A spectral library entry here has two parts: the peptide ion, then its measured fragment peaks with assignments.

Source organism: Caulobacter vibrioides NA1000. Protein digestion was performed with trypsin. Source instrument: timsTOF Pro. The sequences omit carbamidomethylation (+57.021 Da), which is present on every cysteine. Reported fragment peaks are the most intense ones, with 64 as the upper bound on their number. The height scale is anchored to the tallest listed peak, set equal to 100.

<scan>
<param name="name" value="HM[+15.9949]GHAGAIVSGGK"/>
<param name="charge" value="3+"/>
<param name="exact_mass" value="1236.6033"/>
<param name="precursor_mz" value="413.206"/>
<moz>194.098 210.108 220.071 223.084 261.153 267.125 275.611 285.103 304.122 313.149 313.219 314.198 332.830 339.642 341.147 348.188 350.186 353.140 357.211 361.173 367.235 370.112 370.706 371.801 382.686 387.191 389.685 406.177 415.185 422.175 422.243 447.258 448.754 449.220 449.248 455.241 456.212 459.261 477.170 477.220 480.258 481.182 496.210 514.263 514.314 541.214 544.302 557.344 559.758 560.339 569.047 587.281 614.279 615.274 618.258 628.399 631.248 631.376 641.355 654.305 679.269 727.362 760.452 824.398</moz>
<intensity>12 15 10 12 27 19 8 10 15 10 13 23 12 29 14 100 25 15 15 8 10 11 12 8 11 16 19 10 17 12 9 36 13 12 20 12 10 9 26 9 17 9 12 10 9 10 10 8 9 19 11 12 24 20 10 10 11 11 12 12 13 26 9 24</intensity>
<annotation>"" "" "" "" "y3" "" "b5 2+" "b2" "b6 2+" "" "" "" "" "b7 2+" "" "y4" "" "" "int IVSG" "" "" "" "" "" "" "" "" "" "b4-CH4SO" "" "" "y5" "y10 2+" "" "" "" "" "" "" "" "" "" "" "" "" "" "" "" "" "y6" "" "" "b7-CH4SO" "" "" "" "" "y7" "" "" "" "b8-CH4SO" "" ""</annotation>
</scan>
Est. probability: 0.99